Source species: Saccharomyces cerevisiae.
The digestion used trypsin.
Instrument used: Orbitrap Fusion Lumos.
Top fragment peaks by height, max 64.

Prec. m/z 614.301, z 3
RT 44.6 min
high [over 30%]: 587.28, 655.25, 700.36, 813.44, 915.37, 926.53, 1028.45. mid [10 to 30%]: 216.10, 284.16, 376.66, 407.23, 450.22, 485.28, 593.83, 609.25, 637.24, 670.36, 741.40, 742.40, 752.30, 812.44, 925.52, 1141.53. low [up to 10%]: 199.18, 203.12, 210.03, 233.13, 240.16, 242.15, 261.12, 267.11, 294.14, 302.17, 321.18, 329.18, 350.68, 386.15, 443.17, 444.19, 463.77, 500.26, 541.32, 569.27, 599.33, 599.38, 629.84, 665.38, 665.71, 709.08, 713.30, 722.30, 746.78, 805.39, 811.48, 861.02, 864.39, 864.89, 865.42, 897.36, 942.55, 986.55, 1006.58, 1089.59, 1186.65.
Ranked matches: {"KN(-17.03)C(+57.02)GPDPYIIIHESSK": "70%", "anything else": "30%"}
Neutral mass: 1839.881 Da
Annotated peaks:
813.44: y7
655.25: b6
915.37: b8
700.36: y6
926.53: y8
587.28: y5
1028.45: b9
593.83: y10++
450.22: y4
752.30: b7
637.24: b6-H2O
1141.53: b10
376.66: b7++
407.23: y7++
294.14: y5++
386.15: b3
233.13: internal-PY-CO
350.68: y6++
1089.59: y9
321.18: y3
443.17: b4
463.77: y8++
897.36: b8-H2O
1186.65: y10
261.12: internal-PY
569.27: y5-H2O
267.11: internal-HE